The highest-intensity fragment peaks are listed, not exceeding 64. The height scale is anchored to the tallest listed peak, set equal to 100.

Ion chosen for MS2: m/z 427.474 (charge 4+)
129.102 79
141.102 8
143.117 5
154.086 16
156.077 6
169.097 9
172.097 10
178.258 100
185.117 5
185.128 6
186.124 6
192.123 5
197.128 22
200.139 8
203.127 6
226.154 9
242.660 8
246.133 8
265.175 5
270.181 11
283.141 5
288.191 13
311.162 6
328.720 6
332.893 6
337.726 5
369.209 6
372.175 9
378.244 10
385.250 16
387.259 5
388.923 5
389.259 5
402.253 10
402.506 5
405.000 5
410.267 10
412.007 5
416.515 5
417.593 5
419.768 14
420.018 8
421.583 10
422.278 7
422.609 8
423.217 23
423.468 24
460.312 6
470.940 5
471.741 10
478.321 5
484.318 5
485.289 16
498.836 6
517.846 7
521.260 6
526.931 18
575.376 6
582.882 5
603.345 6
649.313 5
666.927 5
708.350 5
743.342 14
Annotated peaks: 156.077 y(1) +H; 743.342 y(7); 372.175 y(7)++; 471.741 y(9)++ +AK; 526.931 y(14)+++; 649.313 b(5)-NH3; 423.217 prec-NH3++++; 423.468 prec-NH3++++ 13C
Suggested sequence: KSRMYVAKGSARESH
Chance of being right: 0.90
Molecular formula: C71H119N25O22S; Calculated mass: 1705.8682 Da; Matched intensity: 16%; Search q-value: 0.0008; Protein match: Thrombospondin-2 (THBS2, P35442); Precursor neutral mass: 1705.867 Da

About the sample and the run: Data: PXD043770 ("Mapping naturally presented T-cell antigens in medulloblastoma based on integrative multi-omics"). Sample species: Homo sapiens. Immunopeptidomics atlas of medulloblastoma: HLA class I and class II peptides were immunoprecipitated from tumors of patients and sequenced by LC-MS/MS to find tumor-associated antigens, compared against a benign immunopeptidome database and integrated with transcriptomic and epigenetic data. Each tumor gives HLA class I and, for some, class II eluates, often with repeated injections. Conditions of this sample: material: brain tumor tissue; clinical group: medulloblastoma; extract: HLA class II immunoprecipitation (Tü39 and L243). No protease digestion was performed before the peptides were measured. Acquired on Orbitrap Fusion Lumos with HCD.